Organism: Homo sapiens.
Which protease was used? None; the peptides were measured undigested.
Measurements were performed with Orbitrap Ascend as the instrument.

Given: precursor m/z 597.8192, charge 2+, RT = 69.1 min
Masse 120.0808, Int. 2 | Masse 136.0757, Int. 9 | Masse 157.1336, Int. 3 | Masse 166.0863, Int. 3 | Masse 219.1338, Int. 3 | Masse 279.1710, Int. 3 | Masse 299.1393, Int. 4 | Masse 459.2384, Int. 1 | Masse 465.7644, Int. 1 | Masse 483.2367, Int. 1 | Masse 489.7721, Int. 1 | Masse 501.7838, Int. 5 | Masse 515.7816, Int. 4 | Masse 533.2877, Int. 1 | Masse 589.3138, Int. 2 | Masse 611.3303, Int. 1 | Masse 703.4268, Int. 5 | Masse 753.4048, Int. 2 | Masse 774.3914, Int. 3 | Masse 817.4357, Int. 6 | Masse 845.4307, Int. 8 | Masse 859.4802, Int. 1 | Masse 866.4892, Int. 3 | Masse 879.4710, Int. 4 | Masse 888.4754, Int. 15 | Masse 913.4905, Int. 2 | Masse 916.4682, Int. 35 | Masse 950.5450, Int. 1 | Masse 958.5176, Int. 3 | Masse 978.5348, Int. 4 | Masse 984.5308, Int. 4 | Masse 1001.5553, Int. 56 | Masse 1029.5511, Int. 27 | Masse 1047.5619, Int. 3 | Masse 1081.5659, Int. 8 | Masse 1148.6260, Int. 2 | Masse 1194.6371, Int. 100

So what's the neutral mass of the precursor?
Mass (neutral) 1193.624 Da, computed as (m/z − 1.00728) × 2.

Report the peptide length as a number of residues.
Its length is 9 residues.

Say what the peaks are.
166.0863  y1 +F
279.1710  y2 +I
483.2367  b3 +YYR
611.3303  b4 +K
774.3914  b5 +Y
845.4307  b6 +A
916.4682  b7 +A
1029.5511  b8 +I
299.1393  a2
817.4357  a6
888.4754  a7
1001.5553  a8
1194.6371  precursor
120.0808  imm F
136.0757  imm Y

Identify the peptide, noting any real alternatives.
YYRKYAAIF
P(correct): 99%